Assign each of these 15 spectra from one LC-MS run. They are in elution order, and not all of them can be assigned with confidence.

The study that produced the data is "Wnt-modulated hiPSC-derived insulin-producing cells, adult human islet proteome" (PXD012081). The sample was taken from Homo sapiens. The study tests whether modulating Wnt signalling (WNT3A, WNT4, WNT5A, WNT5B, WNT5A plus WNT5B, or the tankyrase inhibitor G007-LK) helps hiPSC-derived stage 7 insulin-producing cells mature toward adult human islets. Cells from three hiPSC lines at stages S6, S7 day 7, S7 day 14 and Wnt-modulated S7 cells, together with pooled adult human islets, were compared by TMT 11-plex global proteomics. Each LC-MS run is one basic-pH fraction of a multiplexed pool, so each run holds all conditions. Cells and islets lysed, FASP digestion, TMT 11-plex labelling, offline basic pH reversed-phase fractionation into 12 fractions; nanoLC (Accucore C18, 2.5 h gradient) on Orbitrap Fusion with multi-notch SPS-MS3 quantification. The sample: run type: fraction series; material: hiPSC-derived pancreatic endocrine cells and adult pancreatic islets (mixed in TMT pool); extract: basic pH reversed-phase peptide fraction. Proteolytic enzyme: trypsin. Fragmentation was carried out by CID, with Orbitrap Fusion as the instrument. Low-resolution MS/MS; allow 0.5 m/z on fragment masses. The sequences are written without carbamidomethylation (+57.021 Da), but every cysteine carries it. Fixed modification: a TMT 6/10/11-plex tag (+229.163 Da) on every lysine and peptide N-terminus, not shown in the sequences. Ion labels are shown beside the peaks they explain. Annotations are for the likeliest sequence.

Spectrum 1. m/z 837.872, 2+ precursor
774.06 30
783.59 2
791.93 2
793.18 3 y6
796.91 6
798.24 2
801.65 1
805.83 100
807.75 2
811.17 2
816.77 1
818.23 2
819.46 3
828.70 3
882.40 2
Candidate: TTSSM[+15.9949]EPNEM[+15.9949]MR [30%]; or TTSSM[+15.9949]EPNEMM[+15.9949]R [25%]; or anything else [45%]
These differ only in where the modification sits.

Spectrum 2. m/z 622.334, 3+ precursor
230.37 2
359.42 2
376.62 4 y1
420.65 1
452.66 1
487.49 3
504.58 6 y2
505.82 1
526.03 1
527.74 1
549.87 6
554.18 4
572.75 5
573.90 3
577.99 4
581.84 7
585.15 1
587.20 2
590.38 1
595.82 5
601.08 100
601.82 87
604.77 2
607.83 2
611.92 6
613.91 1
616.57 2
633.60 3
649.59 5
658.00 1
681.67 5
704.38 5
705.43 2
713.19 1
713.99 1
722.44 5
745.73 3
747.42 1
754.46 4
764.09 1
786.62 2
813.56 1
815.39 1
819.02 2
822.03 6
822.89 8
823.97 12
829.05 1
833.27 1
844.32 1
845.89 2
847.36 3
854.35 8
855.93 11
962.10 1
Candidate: EQLM[+15.9949]REEAEQK [90%]
Modified residues: oxidation on M4 | Elemental formula: C72[13C]8H135N19[15N]2O27S | Backbone bonds with an ion: 2 of 10 | Source protein: Caprin-1 (CAPRIN1, Q14444)

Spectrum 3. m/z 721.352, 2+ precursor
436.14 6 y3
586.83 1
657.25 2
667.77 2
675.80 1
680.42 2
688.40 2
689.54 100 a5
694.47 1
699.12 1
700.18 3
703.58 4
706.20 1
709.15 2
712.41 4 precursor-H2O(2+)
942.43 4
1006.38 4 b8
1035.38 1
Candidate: LGM[+15.9949]AVSSDTCR [60%]; or anything else [40%]

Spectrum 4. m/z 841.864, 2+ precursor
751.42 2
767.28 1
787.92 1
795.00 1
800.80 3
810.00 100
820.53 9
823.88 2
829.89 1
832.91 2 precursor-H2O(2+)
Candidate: TM[+15.9949]CECMSSYLR [30%]; or TMCECM[+15.9949]SSYLR [30%]; or anything else [40%]
These differ only in where the modification sits.

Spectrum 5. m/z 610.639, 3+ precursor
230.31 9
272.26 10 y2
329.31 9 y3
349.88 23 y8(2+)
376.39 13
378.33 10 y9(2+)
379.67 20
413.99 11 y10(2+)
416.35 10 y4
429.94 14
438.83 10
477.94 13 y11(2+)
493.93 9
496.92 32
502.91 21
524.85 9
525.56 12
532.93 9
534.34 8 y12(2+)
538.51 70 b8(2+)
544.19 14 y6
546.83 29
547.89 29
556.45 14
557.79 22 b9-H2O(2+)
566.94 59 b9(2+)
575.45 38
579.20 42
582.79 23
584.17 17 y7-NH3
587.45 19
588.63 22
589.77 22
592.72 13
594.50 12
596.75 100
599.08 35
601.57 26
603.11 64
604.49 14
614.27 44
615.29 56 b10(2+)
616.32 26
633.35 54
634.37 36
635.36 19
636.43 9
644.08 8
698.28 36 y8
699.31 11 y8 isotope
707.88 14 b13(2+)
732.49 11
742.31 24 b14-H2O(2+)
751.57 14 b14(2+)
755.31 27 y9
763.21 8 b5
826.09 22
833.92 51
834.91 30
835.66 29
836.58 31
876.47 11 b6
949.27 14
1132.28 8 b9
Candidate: MEDGTLQAGPGGASGPR [99%]
Modified residues: only the fixed ones | Elemental formula: C72[13C]4H125N22[15N]O27S | Backbone bonds with an ion: 10 of 16 | Source protein: DNA polymerase subunit gamma-1 (POLG, P54098)

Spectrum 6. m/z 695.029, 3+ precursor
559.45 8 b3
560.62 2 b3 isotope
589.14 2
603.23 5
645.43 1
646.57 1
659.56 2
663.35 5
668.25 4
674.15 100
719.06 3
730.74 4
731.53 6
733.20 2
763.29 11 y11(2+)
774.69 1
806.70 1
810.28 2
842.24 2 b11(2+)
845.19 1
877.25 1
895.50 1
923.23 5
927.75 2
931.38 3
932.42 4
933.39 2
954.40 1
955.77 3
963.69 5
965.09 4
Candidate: TIDAGCKPYM[+15.9949]APER [90%]
Modified residues: oxidation on M10 | Elemental formula: C84[13C]8H149N21[15N]2O27S2 | Backbone bonds with an ion: 2 of 13 | Source protein: Dual specificity mitogen-activated protein kinase kinase 6 (MAP2K6, P52564)

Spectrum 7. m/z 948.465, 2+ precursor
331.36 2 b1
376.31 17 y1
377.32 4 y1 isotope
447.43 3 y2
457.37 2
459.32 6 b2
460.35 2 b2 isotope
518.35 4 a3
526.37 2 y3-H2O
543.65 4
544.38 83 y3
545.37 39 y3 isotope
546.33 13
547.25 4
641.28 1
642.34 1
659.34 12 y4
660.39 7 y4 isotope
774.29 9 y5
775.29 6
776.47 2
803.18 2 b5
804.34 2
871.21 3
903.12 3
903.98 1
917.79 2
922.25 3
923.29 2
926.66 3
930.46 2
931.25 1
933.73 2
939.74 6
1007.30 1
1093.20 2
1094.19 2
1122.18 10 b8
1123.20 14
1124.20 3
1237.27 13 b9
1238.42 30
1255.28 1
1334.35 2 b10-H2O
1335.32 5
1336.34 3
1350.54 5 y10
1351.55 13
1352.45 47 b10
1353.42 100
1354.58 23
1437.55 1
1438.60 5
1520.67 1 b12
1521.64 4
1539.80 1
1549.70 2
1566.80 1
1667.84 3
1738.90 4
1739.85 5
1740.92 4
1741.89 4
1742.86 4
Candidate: TQSPCFGDDDPAK [99%]
Modified residues: only the fixed ones | Elemental formula: C75[13C]8H128N18[15N]2O28S | Backbone bonds with an ion: 9 of 12 | Source protein: Secernin-1 (SCRN1, Q12765)

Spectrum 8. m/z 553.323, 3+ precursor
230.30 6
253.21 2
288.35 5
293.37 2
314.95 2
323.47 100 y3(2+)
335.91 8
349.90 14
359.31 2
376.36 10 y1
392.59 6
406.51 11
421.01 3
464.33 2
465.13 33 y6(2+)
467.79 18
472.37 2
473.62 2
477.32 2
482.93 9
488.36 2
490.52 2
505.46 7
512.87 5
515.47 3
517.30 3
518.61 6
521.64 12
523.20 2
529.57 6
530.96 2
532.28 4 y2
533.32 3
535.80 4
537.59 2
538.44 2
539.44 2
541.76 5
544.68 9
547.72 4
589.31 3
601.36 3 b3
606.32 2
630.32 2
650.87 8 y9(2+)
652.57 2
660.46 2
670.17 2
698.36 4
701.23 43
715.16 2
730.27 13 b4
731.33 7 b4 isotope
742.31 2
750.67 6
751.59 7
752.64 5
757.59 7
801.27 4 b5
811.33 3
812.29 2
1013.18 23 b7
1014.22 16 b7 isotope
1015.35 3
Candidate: EIEEAPDIRK [99%]
Modified residues: only the fixed ones | Elemental formula: C67[13C]8H126N16[15N]2O23 | Backbone bonds with an ion: 7 of 9 | Source protein: RNA polymerase II subunit A C-terminal domain phosphatase (CTDP1, Q9Y5B0)

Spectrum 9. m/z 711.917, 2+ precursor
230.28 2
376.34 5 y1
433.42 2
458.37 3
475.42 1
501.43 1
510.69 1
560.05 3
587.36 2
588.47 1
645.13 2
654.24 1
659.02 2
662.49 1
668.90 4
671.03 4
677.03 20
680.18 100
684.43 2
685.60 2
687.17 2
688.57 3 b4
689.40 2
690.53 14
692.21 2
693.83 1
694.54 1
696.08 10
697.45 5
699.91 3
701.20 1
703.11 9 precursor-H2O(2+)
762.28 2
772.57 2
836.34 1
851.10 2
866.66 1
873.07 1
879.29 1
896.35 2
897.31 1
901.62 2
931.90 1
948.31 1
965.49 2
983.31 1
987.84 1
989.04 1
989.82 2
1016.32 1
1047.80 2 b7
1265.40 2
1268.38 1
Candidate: LDETM[+15.9949]LVK [90%]
Modified residues: oxidation on M5 | Elemental formula: C57[13C]8H113N11[15N]2O19S | Backbone bonds with an ion: 2 of 7 | Source protein: Neurofibromin (NF1, P21359)

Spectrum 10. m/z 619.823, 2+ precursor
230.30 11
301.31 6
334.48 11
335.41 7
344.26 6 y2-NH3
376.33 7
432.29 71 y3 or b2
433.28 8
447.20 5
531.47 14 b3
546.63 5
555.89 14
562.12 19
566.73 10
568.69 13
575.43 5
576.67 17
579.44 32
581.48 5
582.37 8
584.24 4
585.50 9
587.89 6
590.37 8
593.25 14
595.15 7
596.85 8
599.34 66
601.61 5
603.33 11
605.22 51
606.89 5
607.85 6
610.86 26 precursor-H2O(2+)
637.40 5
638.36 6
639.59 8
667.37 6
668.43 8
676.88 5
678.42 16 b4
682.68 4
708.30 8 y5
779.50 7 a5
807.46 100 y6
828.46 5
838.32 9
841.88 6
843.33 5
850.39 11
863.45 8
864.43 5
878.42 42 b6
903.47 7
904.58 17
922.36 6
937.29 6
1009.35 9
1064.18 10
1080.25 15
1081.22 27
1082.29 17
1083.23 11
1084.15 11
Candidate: SDVFEAWR [99%]
Modified residues: only the fixed ones | Elemental formula: C54[13C]4H84N13[15N]O16 | Backbone bonds with an ion: 4 of 7 | Source protein: Alpha-N-acetylglucosaminidase (NAGLU, P54802)

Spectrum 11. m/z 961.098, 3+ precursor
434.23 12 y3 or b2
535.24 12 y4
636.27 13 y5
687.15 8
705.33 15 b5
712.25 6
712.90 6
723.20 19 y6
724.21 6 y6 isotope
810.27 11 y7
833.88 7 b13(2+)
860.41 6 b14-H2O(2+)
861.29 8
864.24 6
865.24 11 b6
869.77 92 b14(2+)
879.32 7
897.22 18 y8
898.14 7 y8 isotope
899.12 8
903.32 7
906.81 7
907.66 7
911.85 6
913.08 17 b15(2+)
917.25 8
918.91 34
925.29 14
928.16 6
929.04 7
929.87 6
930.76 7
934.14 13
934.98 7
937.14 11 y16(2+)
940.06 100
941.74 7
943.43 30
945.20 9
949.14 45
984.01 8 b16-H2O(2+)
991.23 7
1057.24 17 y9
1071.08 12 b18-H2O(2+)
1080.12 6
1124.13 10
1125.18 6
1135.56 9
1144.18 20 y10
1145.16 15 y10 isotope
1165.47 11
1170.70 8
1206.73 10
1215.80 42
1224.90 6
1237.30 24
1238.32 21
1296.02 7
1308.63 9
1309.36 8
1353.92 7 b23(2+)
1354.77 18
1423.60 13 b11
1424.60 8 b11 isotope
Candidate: FGGTICSGDIWDQASCSSSTTCVR [99%]
Modified residues: only the fixed ones | Elemental formula: C115[13C]4H186N33[15N]O43S3 | Backbone bonds with an ion: 13 of 23 | Source protein: Complement component C8 alpha chain (C8A, P07357)

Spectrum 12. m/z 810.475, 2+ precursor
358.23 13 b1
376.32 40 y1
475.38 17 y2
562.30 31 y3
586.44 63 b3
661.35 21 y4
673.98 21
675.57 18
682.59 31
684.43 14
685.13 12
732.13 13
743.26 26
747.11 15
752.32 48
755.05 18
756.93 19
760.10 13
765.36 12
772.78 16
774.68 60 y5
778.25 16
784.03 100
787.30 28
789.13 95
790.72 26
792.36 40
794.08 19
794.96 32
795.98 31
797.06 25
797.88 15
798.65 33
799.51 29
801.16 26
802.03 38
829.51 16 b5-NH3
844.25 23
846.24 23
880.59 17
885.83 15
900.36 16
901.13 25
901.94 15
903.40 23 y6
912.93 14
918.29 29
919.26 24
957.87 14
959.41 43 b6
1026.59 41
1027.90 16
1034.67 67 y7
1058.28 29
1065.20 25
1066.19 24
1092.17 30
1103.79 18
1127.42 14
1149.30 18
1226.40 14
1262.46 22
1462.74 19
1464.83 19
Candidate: QLDMELVSVK [99%]
Modified residues: only the fixed ones | Elemental formula: C66[13C]8H128N14[15N]2O21S | Backbone bonds with an ion: 8 of 9 | Source protein: REST corepressor 1 (RCOR1, Q9UKL0)

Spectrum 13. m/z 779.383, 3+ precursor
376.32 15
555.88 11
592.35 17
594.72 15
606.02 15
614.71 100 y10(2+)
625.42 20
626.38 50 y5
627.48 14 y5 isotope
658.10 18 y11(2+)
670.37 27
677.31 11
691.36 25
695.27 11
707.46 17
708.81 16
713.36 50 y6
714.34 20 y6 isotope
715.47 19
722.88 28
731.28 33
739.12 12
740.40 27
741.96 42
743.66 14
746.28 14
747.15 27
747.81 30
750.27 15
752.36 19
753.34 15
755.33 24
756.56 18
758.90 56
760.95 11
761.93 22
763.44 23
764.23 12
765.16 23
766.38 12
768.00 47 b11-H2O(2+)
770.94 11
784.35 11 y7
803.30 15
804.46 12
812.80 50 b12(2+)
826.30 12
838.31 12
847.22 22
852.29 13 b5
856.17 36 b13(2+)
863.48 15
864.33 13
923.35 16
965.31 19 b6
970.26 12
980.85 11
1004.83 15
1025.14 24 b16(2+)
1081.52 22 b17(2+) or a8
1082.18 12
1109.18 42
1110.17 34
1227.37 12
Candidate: M[+15.9949]VESCLGSPCWASPQLLR [99%]
Modified residues: oxidation on M1 | Elemental formula: C97[13C]4H163N26[15N]O30S3 | Backbone bonds with an ion: 8 of 17 | Source protein: Ribosomal biogenesis protein LAS1L (LAS1L, Q9Y4W2)

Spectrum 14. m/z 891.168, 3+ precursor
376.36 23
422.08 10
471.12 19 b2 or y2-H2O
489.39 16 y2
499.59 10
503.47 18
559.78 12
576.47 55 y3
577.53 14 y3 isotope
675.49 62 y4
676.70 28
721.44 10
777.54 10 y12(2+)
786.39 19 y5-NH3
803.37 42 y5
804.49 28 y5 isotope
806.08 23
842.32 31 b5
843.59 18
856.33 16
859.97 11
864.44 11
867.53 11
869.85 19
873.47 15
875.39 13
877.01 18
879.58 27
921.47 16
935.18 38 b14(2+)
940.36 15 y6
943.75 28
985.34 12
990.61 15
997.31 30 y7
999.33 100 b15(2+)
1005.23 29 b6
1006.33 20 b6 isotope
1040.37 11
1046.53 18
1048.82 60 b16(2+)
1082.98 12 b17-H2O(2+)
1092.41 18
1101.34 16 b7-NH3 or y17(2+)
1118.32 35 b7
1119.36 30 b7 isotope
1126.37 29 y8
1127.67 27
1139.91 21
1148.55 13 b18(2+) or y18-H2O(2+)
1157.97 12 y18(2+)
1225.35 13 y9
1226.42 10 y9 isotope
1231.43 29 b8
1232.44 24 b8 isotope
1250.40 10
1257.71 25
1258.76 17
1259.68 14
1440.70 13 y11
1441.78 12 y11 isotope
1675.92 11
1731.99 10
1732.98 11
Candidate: QINQEYLISQVEGHQVSLK [99%]
Modified residues: only the fixed ones | Elemental formula: C113[13C]8H197N29[15N]2O36 | Backbone bonds with an ion: 13 of 18 | Source protein: EKC/KEOPS complex subunit TPRKB (TPRKB, Q9Y3C4)

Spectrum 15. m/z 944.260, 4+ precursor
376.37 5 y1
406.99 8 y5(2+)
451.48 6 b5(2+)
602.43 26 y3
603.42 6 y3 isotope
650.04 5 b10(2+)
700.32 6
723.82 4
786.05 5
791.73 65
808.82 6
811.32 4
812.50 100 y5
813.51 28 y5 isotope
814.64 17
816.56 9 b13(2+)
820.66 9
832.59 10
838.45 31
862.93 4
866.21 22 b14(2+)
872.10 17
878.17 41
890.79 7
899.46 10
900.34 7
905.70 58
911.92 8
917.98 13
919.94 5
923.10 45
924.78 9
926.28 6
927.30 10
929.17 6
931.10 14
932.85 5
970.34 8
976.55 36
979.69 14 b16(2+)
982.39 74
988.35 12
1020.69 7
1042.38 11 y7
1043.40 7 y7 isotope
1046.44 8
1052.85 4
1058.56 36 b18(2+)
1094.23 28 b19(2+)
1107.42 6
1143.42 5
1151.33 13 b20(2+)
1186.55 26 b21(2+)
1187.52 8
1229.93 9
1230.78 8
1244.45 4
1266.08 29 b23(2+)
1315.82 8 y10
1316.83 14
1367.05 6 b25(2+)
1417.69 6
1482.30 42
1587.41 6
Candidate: VGGTKPAGGDFGEVLNSAANASATTTEPLPEK [99%]
Modified residues: only the fixed ones | Elemental formula: C156[13C]12H272N39[15N]3O55 | Backbone bonds with an ion: 15 of 31 | Source protein: Tumor protein D52 (TPD52, P55327)